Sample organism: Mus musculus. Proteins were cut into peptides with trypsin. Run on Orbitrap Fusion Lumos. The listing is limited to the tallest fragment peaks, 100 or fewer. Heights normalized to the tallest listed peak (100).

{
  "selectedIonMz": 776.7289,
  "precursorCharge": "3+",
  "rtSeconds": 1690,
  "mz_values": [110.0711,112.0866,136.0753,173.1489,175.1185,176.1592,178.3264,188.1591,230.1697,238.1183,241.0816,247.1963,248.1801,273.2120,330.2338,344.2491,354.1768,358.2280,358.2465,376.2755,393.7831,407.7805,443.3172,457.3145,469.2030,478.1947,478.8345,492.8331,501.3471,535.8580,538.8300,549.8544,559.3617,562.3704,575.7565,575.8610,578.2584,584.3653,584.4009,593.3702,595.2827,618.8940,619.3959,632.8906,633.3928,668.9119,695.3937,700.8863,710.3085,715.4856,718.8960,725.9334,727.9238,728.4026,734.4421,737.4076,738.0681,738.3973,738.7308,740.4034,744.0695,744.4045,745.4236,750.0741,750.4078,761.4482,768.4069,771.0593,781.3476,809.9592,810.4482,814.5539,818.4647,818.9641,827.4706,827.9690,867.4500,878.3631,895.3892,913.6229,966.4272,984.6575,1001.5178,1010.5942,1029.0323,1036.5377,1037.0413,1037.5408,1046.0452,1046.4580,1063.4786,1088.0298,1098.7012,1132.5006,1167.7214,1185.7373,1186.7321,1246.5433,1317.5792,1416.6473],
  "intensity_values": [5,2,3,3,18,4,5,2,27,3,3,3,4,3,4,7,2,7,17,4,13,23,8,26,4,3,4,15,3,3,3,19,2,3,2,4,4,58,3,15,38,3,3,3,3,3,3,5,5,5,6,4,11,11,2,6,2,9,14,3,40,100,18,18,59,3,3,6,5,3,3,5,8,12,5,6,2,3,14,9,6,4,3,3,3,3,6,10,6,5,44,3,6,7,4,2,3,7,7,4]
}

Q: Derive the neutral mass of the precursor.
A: 2327.165 Da. Working: subtract the proton mass 1.00728 from the m/z, then multiply by 3.

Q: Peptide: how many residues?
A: 16 amino acid residues.

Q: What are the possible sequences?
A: [+229.1629]-QK[+229.1629]VVANS[+79.9663]PANADYQER (prob. 99%)

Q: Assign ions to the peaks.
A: 175.1185 = y1, 595.2827 = y4, 710.3085 = y5, 781.3476 = y6, 895.3892 = y7, 966.4272 = y8, 1063.4786 = y9, 358.2280 = b1, 715.4856 = b2, 358.2465 = b2++, 814.5539 = b3, 407.7805 = b3++, 913.6229 = b4, 457.3145 = b4++, 984.6575 = b5, 492.8331 = b5++, 1098.7012 = b6, 549.8544 = b6++, 867.4500 = b12++, 578.2584 = y4-NH3, 878.3631 = y7-NH3, 1046.4580 = y9-NH3, 1132.5006 = y10-H3PO4, 1246.5433 = y11-H3PO4, 1317.5792 = y12-H3PO4, 1416.6473 = y13-H3PO4, 1167.7214 = b7-H3PO4, 584.3653 = b7-H3PO4++, 632.8906 = b8-H3PO4++, 818.4647 = b12-H3PO4++, 330.2338 = a1, 744.0695 = parent-H3PO4+++, 771.0593 = parent-NH3+++, 354.1768 = internal PANA, 469.2030 = internal PANAD, 478.1947 = internal ADYQ, 112.0866 = immonium R-NH3, 136.0753 = immonium Y, 230.1697 = intact tag, 633.3928 = b8-H3PO4++ M+1, 744.4045 = parent-H3PO4+++ M+1, 818.9641 = b12-H3PO4++ M+1

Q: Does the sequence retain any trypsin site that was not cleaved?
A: 1 (after K2).

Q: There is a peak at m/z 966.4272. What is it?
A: m/z 966.4272 is labelled y8, which refers to the last 8 residues (ANADYQER), charge 1+.

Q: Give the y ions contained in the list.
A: y1, y4, y5, y6, y7, y8 and y9.